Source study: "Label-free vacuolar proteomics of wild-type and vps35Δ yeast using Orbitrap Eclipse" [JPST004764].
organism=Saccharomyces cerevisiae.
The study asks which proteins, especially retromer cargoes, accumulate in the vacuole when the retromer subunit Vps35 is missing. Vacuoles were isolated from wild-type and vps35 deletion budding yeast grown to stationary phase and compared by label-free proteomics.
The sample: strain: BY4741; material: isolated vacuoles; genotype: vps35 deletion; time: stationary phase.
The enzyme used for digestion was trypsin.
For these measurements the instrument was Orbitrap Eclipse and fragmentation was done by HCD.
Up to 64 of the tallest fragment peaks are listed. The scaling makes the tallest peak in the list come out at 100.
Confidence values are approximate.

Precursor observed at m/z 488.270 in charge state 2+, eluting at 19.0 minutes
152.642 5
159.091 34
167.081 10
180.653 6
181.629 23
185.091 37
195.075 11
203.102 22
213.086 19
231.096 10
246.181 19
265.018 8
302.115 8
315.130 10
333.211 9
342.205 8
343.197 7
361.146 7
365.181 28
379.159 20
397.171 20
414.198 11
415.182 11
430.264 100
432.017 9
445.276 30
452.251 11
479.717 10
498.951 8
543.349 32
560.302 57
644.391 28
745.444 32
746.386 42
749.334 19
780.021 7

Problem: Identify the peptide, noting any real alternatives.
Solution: {"ETTTLPSVK": 0.99}

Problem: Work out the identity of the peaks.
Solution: 203.102 a2+; 213.086 b2-H2O+; 231.096 b2+; 246.181 y2+; 333.211 y3+; 415.182 b4-H2O+; 430.264 y4+; 543.349 y5+; 644.391 y6+; 745.444 y7+

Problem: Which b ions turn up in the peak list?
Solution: b2.

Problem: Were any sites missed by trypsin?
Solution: Count: 0.

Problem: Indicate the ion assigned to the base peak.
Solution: The signal at m/z 430.264 corresponds to y4+, namely the last 4 residues (PSVK), charge 1+.